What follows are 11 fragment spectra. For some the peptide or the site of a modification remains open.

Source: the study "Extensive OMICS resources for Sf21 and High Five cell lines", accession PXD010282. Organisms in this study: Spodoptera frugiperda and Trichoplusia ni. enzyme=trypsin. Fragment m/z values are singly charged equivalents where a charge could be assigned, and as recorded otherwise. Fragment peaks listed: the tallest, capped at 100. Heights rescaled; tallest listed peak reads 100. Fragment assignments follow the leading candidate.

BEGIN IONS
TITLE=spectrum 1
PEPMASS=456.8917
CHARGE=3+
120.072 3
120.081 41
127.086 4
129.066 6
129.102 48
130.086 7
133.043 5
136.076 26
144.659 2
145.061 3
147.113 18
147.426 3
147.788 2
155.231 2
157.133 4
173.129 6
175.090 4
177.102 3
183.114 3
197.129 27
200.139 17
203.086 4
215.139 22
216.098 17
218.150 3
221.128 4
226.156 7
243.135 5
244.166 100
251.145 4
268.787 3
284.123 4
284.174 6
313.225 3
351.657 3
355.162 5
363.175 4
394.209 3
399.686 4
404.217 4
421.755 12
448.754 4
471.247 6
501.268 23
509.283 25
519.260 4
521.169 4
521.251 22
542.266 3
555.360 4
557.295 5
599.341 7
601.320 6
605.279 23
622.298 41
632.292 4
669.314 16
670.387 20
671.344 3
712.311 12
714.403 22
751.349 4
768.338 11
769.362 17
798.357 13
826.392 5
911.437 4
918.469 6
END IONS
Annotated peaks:
147.113 y1 +K
284.174 y2 +H
509.283 y4 +PQ
669.314 y5 +C[Carbamidomethyl]
798.357 y6 +E
399.686 y6++
911.437 y7 +L
243.135 b2 +EI
129.102 y1-H2O
130.086 y1-NH3
215.139 a2
133.043 imm. C(cam)
Best hit: EITNLEC[Carbamidomethyl]PQHK
Assignment confidence: strong, 95%
Other possibilities: -
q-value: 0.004; Order taken from the database: E1-I2, T3-N4, P8-Q9

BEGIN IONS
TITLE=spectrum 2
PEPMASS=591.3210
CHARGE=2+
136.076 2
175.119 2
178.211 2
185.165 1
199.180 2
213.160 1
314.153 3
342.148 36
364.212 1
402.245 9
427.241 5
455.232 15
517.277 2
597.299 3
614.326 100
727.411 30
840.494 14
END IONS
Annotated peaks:
175.119 y1 +R
517.277 y5
614.326 y6 +P
727.411 y7 +L
364.212 y7++
455.232 b4
597.299 y6-NH3
427.241 a4
Best hit: RNPSLPASPSR
Assignment confidence: weak, 60%
Other possibilities: other (weak, 40%)

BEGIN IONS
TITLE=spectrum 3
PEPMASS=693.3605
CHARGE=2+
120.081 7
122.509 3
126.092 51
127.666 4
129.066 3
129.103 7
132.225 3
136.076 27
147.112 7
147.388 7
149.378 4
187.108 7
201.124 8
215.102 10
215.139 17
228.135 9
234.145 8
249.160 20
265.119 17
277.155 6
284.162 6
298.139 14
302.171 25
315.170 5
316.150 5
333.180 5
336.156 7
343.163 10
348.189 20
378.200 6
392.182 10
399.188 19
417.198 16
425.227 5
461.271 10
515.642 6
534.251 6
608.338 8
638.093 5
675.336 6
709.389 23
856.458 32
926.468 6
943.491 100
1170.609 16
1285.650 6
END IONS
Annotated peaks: none made
Best hit: no confident match

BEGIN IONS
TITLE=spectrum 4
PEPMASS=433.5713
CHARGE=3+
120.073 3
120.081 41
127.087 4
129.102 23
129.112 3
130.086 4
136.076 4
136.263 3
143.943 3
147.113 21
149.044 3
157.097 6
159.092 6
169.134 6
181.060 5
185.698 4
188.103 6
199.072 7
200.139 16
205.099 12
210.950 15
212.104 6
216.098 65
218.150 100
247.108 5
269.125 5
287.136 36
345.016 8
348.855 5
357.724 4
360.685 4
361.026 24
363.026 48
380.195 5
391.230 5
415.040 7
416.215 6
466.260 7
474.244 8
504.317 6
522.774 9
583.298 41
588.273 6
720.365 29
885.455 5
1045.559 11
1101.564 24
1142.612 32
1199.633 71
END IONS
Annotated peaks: none made
Best hit: not identified

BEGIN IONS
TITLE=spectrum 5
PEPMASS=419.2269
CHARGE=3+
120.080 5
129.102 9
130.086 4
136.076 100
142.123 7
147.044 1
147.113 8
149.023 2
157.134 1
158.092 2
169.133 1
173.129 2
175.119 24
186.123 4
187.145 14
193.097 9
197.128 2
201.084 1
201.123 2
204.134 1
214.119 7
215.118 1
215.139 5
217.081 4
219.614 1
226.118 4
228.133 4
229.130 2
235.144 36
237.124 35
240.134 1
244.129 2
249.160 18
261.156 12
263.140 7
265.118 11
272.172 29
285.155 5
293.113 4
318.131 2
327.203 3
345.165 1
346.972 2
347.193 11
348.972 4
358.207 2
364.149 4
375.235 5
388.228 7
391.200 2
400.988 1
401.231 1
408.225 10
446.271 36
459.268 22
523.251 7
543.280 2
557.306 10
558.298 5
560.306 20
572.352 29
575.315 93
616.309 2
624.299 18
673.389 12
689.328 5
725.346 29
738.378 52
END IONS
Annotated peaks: none made
Best hit: no reliable match

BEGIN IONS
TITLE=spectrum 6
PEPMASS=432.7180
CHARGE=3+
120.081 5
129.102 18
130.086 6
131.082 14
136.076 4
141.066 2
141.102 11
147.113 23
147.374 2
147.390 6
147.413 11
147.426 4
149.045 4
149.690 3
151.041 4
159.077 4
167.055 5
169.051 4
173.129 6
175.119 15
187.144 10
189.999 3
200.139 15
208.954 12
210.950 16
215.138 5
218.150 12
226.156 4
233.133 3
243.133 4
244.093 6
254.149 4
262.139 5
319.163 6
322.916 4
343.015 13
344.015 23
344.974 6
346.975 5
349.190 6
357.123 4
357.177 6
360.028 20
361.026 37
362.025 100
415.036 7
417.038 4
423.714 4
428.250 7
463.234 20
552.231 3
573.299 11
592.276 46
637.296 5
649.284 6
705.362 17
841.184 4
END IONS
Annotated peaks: none made
Best hit: no peptide assigned

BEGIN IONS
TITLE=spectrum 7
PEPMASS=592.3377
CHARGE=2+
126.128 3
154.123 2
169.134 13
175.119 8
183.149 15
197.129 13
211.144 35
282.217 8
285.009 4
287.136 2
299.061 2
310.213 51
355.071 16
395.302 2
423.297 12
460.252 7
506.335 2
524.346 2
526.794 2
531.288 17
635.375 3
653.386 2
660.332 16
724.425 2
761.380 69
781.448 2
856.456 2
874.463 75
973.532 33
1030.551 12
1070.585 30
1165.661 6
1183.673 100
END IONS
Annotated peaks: none made
Best hit: none found

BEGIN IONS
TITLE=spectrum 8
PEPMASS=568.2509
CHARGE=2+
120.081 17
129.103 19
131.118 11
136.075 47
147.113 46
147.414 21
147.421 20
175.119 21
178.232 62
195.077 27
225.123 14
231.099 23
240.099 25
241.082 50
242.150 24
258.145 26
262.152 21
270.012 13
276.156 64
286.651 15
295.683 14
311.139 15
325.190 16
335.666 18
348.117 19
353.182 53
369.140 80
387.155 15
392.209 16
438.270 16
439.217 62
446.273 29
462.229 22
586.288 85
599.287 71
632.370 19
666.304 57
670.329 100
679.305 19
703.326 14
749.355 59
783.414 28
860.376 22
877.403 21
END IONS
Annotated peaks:
147.113 y1 +K
276.156 y2 +E
439.217 y3 +Y
586.288 y4 +F
749.355 y5 +Y
877.403 y6 +Q
387.155 b3 +EEQ
129.103 y1-H2O
258.145 y2-H2O
860.376 y6-NH3
241.082 b2-H2O
369.140 b3-H2O
231.099 a2
311.139 int(YF)
120.081 imm. F
136.075 imm. Y
Best hit: EEQYFYEK
Assignment confidence: very strong, 98%
Other possibilities: -
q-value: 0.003; Order taken from the database: none

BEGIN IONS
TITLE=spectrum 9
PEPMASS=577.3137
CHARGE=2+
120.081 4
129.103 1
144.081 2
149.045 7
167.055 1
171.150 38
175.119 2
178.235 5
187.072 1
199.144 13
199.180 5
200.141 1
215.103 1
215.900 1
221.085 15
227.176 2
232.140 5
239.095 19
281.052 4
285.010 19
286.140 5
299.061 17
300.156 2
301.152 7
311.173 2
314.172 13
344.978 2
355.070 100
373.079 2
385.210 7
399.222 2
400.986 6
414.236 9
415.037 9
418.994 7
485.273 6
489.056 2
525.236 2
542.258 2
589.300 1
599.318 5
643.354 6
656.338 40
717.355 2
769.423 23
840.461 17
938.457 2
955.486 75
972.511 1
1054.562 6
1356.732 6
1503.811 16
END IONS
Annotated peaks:
175.119 y1 +R
769.423 y7
840.461 y8 +A
314.172 b3 +ALE
385.210 b4 +A
Best hit: ALEAEPLGTPR
Assignment confidence: very weak, 25%
Other possibilities: other (moderate, 75%)

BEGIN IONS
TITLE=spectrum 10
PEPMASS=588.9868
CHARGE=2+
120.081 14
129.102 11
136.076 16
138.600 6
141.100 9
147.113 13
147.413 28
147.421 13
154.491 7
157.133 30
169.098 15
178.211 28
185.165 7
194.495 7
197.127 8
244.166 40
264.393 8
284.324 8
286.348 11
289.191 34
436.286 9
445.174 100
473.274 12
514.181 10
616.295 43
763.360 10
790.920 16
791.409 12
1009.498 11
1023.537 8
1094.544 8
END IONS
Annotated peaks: none made
Best hit: unidentified

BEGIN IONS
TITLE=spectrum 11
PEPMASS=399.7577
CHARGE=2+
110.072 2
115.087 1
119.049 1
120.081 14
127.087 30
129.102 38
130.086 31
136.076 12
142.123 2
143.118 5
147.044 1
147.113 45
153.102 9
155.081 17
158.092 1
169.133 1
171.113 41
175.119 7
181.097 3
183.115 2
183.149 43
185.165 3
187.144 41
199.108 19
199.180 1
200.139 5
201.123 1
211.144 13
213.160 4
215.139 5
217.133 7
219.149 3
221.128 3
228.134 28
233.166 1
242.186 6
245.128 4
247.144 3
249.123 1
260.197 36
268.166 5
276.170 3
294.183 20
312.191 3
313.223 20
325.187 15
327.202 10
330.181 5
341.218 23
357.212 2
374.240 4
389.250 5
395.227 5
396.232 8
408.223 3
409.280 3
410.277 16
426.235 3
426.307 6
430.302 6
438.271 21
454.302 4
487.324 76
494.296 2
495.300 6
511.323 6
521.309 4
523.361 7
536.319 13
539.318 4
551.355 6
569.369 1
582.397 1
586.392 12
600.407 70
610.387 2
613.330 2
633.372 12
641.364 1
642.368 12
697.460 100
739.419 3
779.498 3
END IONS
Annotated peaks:
147.113 y1 +K
260.197 y2 +L
430.302 y4 +GI
487.324 y5 +G
600.407 y6 +L
697.460 y7 +P
199.108 b2 +TP
312.191 b3 +L
426.235 b5 +GG
539.318 b6 +I
129.102 y1-H2O
130.086 y1-NH3
242.186 y2-H2O
181.097 b2-H2O
294.183 b3-H2O
408.223 b5-H2O
521.309 b6-H2O
171.113 a2
511.323 a6
183.149 int(PL-CO)
211.144 int(PL)
228.134 int(LGG)
268.166 int(PLG)
325.187 int(PLGG)
341.218 int(LGGI)
438.271 int(PLGGI)
551.355 int(PLGGIL)
Best hit: TPLGGILK
Assignment confidence: strong, 95%
Other possibilities: -
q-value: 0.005; Order taken from the database: none